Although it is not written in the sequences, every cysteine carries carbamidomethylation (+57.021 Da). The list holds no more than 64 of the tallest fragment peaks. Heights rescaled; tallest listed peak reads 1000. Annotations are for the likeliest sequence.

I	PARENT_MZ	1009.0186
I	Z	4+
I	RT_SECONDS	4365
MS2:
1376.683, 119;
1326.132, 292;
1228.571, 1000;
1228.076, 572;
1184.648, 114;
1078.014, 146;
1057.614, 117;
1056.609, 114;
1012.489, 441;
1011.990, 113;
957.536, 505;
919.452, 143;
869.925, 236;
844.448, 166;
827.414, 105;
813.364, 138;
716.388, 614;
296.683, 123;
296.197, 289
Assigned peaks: [(716.39, "y7"), (844.45, "y8"), (957.54, "y9"), (1056.61, "y10"), (1184.65, "y11"), (813.36, "b13++"), (869.93, "b14++"), (919.45, "b15++"), (1011.99, "b17++"), (1228.08, "b21++"), (1326.13, "b23++"), (827.41, "y8-NH3"), (296.20, "int. PVV"), (1057.61, "y10 M+1"), (1228.57, "b21++ M+1")]
Ranking:
#1 FYEVHAERPFYGELVGQMTAEPVVVQVLQGDNAVLK, 0.90
Monoisotopic mass: 4032.0455 Da; Precursor mass error: -0.1 ppm; Matched intensity: 85%; Backbone bonds with an ion: 11 of 35; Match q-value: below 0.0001; Protein: Nucleoside diphosphate kinase (ndk, B8GW43); Position in protein: 49-84; Taxon: Caulobacter vibrioides; Residues whose order the peaks leave open: F1-E13, G16-Q17, M18-E21, P22-V23, G30-K36

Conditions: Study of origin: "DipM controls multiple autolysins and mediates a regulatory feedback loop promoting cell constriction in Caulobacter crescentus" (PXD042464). Organism: Caulobacter vibrioides. The peptides result from digestion with trypsin. Measured on Q Exactive Plus (HCD).